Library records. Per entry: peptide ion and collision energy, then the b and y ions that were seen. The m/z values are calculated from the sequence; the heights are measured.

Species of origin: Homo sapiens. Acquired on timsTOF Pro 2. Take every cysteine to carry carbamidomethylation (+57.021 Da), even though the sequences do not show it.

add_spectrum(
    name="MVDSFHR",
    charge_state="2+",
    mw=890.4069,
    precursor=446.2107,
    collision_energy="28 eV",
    mz=np.array([312.178, 346.143, 433.175, 459.246, 546.278, 661.305, 717.302, 760.374]),
    intensity=np.array([236, 186, 130, 412, 507, 999, 161, 201]),
    label=["y2", "b3", "b4", "y3", "y4", "y5", "b6", "y6"]
)

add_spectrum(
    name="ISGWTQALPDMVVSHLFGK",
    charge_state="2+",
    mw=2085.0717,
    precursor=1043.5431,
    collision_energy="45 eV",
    mz=np.array([351.203, 444.224, 464.287, 545.272, 673.330, 688.378, 744.367, 857.452, 1017.555, 1229.635]),
    intensity=np.array([749, 416, 782, 183, 400, 999, 999, 949, 200, 416]),
    label=["y3", "b4", "y4", "b5", "b6", "y6", "b7", "b8", "y9", "y11"]
)

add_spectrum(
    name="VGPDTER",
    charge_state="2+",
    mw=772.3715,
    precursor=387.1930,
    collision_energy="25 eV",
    mz=np.array([304.162, 369.177, 405.209, 470.225, 520.236, 599.267, 617.289, 674.310]),
    intensity=np.array([50, 16, 342, 13, 774, 16, 396, 999]),
    label=["y2", "b4", "y3", "b5", "y4", "b6", "y5", "y6"]
)

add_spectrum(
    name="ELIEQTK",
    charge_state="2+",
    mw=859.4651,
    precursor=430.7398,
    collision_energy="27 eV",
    mz=np.array([243.134, 248.160, 376.219, 505.262, 613.319, 618.346, 731.430]),
    intensity=np.array([255, 352, 215, 999, 161, 929, 191]),
    label=["b2", "y2", "y3", "y4", "b5", "y5", "y6"]
)

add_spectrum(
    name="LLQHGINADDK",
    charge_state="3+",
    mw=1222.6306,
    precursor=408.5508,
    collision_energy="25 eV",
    mz=np.array([227.175, 262.140, 355.234, 377.167, 435.209, 448.204, 492.293, 499.239, 549.314, 555.781, 562.247, 662.398, 675.331, 732.352, 776.441, 869.411]),
    intensity=np.array([258, 601, 172, 526, 827, 392, 145, 290, 236, 398, 822, 145, 365, 999, 118, 478]),
    label=["b2", "y2", "b3", "y3", "y8++", "y4", "b4", "y9++", "b5", "y10++", "y5", "b6", "y6", "y7", "b7", "y8"]
)

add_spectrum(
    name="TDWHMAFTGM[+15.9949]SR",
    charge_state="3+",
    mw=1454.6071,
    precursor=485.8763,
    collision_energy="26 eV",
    mz=np.array([233.608, 371.652, 409.186, 466.208, 527.234, 567.255, 671.261, 742.298, 916.402]),
    intensity=np.array([500, 536, 256, 609, 999, 755, 524, 134, 158]),
    label=["y4++", "b6++", "y3", "y4", "y9++", "y5", "b5", "b6", "y8"]
)

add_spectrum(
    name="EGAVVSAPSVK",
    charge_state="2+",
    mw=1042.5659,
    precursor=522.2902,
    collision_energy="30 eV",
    mz=np.array([258.108, 333.213, 357.177, 430.266, 456.245, 501.303, 543.277, 588.335, 687.404, 786.472, 857.509, 914.531]),
    intensity=np.array([160, 114, 93, 217, 30, 180, 111, 999, 689, 120, 160, 175]),
    label=["b3", "y3", "b4", "y4", "b5", "y5", "b6", "y6", "y7", "y8", "y9", "y10"]
)

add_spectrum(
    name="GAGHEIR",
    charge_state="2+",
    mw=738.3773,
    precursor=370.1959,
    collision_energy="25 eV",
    mz=np.array([288.203, 323.146, 417.246, 452.189, 554.305, 565.273, 611.326, 682.363]),
    intensity=np.array([513, 69, 999, 389, 278, 312, 500, 278]),
    label=["y2", "b4", "y3", "b5", "y4", "b6", "y5", "y6"]
)

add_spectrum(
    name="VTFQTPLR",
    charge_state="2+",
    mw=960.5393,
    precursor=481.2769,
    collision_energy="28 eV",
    mz=np.array([288.203, 385.256, 486.303, 577.298, 614.362, 761.430, 862.478]),
    intensity=np.array([136, 693, 977, 240, 999, 879, 480]),
    label=["y2", "y3", "y4", "b5", "y5", "y6", "y7"]
)

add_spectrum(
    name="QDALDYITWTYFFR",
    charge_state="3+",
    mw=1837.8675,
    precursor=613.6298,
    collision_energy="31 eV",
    mz=np.array([316.663, 543.241, 632.319, 706.304, 733.367, 919.446, 920.436, 1020.494]),
    intensity=np.array([767, 465, 999, 558, 279, 232, 256, 534]),
    label=["y4++", "b5", "y4", "b6", "y5", "y6", "b8", "y7"]
)

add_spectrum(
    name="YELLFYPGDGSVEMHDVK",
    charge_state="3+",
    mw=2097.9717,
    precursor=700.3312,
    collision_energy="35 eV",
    mz=np.array([246.181, 293.113, 379.679, 406.197, 498.267, 501.240, 519.281, 635.790, 666.350, 717.322, 790.856, 847.398]),
    intensity=np.array([325, 674, 999, 512, 300, 774, 524, 649, 300, 599, 861, 325]),
    label=["y2", "b2", "y6++", "b3", "y4", "y9++", "b4", "y12++", "b5", "y13++", "y14++", "y15++"]
)